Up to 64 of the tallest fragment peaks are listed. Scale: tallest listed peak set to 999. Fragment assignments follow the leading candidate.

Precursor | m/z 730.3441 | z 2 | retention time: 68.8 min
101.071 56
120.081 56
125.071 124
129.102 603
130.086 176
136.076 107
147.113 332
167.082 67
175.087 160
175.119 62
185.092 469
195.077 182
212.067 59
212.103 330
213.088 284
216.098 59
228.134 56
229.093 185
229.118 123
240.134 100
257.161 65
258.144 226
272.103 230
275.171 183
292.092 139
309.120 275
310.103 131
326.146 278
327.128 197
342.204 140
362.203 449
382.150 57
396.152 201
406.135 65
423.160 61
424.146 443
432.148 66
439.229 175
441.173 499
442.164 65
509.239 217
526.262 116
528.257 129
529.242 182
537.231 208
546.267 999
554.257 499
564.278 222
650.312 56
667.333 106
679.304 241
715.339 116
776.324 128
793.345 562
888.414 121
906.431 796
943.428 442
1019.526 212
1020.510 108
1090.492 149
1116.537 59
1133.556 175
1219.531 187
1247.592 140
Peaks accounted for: 101.071 immonium Q, 129.102 y1-H2O, 130.086 y1-NH3, 147.113 y1, 185.092 a2, 195.077 b2-H2O, 212.103 int(PN), 213.088 b2, 216.098 int(SQ), 228.134 int(NL), 229.093 int(NN), 257.161 y2-H2O, 258.144 y2-NH3, 275.171 y2, 309.120 b3-H2O, 310.103 b3-NH3, 326.146 int(PNN), 327.128 b3, 362.203 y3, 423.160 b4-H2O, 424.146 b4-NH3, 432.148 int(NDW(ox)), 439.229 int(PNNL), 441.173 b4, 526.262 a5, 537.231 b5-NH3, 546.267 y4-H2O, 554.257 b5, 564.278 y4, 650.312 b6-NH3, 679.304 y5, 776.324 y6-NH3, 793.345 y6, 888.414 y7-H2O, 906.431 y7, 1116.537 y9-NH3, 1133.556 y9, 1247.592 y10
Proposed peptide: DPNNLLNDW(ox)SQK (confidence 0.90)
Chemical formula: C62H94N18O23
Calculated mass: 1458.6739 Da
Precursor mass error: -0.2 ppm
Bonds covered: 10 of 11
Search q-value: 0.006
Protein's organism: Homo sapiens
Precursor neutral mass: 1458.674 Da
Order not shown by the fragments: D1-P2

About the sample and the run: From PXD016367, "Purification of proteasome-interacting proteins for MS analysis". Source organism: Homo sapiens. The sample: strain: HCT116; material: cells; genotype: PSMD6-EGFP-3xFLAG knock-in (homozygous); treatment: formaldehyde cross-linking 0.2%; extract: anti-FLAG pull-down, FLAG peptide elution. Peptides were produced with trypsin as the protease. Measured on Q Exactive (HCD).